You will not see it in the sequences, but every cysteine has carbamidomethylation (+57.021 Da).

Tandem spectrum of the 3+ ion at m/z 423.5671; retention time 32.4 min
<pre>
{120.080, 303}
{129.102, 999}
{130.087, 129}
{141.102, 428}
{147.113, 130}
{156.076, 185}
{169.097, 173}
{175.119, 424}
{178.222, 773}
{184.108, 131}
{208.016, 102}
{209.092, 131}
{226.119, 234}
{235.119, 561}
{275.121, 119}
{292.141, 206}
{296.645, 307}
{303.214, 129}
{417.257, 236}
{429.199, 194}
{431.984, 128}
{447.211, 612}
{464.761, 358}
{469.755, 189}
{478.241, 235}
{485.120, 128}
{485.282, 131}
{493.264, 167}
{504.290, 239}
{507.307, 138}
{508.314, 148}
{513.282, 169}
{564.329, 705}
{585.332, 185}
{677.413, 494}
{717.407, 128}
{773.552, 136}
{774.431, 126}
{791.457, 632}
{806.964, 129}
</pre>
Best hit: DKPHNIFK[GG]R
Estimated probability: 99%
Formula: C56H89N19O15
Monoisotopic mass: 1267.6786 Da
Backbone bonds with an ion: 7 of 8
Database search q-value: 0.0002
Protein: DnaJ homolog subfamily B member 1 (DNAJB1, P25685)
Residues: 241-249
Organism: Homo sapiens
Measured neutral mass: 1267.679 Da
Order not shown by the fragments: D1-K2
Ion assignments:
  120.080 imm F
  175.119 y1
  226.119 b2-H2O
  296.645 b5 2+
  417.257 y2
  464.761 y6 2+
  478.241 b4
  513.282 y7 2+
  564.329 y3
  677.413 y4
  774.431 y5-NH3
  791.457 y5

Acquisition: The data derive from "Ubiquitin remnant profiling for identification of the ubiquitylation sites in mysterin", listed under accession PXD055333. Taxon: Homo sapiens. Experimental condition: strain: HEK293T; material: cells; genotype: mysterin RING finger and ATPase mutant (H4014N/K2426A/K2775A) overexpression; extract: K-ε-GG ubiquitin remnant peptide enrichment. Digestion enzyme: trypsin. Mass spectrometer: Orbitrap Fusion Lumos. Fragmentation method: HCD.